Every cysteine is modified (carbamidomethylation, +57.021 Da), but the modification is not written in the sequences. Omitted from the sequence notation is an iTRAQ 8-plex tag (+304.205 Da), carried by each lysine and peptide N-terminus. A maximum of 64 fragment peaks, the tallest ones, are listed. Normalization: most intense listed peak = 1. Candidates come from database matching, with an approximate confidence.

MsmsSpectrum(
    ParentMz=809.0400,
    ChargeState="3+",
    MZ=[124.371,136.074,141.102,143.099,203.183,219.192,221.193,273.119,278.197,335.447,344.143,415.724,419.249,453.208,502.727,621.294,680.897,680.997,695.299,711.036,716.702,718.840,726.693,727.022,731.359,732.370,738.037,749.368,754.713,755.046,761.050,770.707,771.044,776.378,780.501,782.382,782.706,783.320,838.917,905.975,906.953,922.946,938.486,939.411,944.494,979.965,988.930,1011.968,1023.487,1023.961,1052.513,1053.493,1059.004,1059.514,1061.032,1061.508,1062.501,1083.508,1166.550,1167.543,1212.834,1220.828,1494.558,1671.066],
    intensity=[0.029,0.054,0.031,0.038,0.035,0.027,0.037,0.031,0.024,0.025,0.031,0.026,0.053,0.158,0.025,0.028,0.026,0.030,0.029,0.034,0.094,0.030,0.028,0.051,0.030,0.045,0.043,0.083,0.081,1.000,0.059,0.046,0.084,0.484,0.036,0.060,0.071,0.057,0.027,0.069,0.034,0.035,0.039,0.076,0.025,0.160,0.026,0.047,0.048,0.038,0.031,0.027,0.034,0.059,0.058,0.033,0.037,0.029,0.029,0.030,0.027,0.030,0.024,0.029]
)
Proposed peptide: NM[+15.9949]QLS[+79.9663]RENIGVSNEYRD (90%)
Modifications: oxidation on M2 and phosphorylation on S5
Taxon: Phaeodactylum tricornutum
Measured neutral mass: 2424.098 Da
Residues the ladder does not order: M2-E7, G10-V11, S12-E14, Y15-D17
Fragment assignments: {"y3": 453.208, "y6": 783.320, "y8": 939.411, "y9": 1052.513, "y10": 1166.550, "b1": 419.249, "y2-NH3": 273.119, "b7-H2O²⁺": 621.294, "parent-H3PO4³⁺": 776.378, "Imm-Y": 136.074}

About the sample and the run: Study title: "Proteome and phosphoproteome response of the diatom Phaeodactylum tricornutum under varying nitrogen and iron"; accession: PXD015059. organism=Phaeodactylum tricornutum. Sample conditions: material: cells. The peptides come from proteins digested with trypsin. Instrument for these spectra: LTQ Orbitrap Velos.